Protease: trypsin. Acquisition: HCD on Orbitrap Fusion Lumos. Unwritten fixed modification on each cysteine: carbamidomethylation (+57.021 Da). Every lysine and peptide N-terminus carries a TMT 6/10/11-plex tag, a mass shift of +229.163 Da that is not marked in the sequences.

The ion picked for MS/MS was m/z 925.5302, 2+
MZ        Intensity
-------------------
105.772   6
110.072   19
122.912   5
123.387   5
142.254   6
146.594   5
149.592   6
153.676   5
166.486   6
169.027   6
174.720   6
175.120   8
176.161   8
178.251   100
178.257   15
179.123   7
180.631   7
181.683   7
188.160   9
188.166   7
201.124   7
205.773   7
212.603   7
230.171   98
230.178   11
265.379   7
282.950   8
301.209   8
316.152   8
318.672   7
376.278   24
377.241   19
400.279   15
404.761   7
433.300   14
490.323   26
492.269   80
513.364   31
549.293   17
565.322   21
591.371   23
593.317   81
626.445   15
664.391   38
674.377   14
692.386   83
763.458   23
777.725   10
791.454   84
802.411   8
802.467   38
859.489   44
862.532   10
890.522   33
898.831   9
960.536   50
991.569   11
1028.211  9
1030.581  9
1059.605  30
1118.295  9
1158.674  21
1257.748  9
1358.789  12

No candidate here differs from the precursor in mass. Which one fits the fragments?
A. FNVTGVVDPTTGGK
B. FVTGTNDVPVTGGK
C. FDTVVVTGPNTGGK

(C)
Per candidate, the matched b and y ions number 5 for A, 5 for B and 18 for C.

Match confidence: 0.99
Peak identities: 201.12 [int(TV)]; 230.17 [whole tag]; 316.15 [int(DTV)]; 376.28 [y1]; 377.24 [b1]; 433.30 [y2]; 490.32 [y3]; 492.27 [b2]; 565.32 [a3]; 591.37 [y4]; 593.32 [b3]; 664.39 [a4]; 674.38 [b4-H2O]; 692.39 [b4]; 763.46 [a5]; 791.45 [b5]; 802.47 [y6]; 859.49 [y7]; 862.53 [a6]; 890.52 [b6]; 960.54 [y8]; 991.57 [b7]; 1030.58 [b8-H2O]; 1059.61 [y9]; 1158.67 [y10]; 1257.75 [y11]; 1358.79 [y12]